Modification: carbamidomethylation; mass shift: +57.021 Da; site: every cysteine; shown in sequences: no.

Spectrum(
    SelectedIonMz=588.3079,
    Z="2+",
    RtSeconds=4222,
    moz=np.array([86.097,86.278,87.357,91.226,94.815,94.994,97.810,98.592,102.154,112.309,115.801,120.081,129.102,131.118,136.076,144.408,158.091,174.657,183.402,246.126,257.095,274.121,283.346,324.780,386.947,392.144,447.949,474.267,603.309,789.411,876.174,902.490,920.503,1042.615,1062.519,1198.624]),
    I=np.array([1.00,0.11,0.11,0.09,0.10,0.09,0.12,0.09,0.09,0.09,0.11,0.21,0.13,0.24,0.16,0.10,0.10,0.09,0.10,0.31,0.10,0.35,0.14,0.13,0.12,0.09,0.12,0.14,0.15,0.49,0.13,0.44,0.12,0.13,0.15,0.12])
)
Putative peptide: ICLSVEEAVR (confidence 99%)
Chemical formula: C49H86N14O17S
Theoretical neutral mass: 1174.6016 Da
Precursor mass error: -0.3 ppm
Intensity explained: 49%
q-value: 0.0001
Protein match: Ketimine reductase mu-crystallin (CRYM, A0A671WTW6)
Position in protein: 185-194
Organism: Sparus aurata
Neutral mass: 1174.601 Da
Stretches of unproven order: S4-V5, E7-R10
Ions assigned:
| m/z | ion |
|---|---|
| 86.097 | immonium L/I |
| 789.411 | y7 |
| 902.490 | y8 |
| 274.121 | b2 |
| 246.126 | a2 |
| 1062.519 | y9 |
| 603.309 | y5 |
| 474.267 | y4 |
| 158.091 | y1-NH3 |

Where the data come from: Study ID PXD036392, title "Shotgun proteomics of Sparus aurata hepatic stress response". Taxon: Sparus aurata. Sample details: material: liver; trial: net handling; time: 45 days. Proteins were cut into peptides with trypsin. Mass spectrometer: Q Exactive.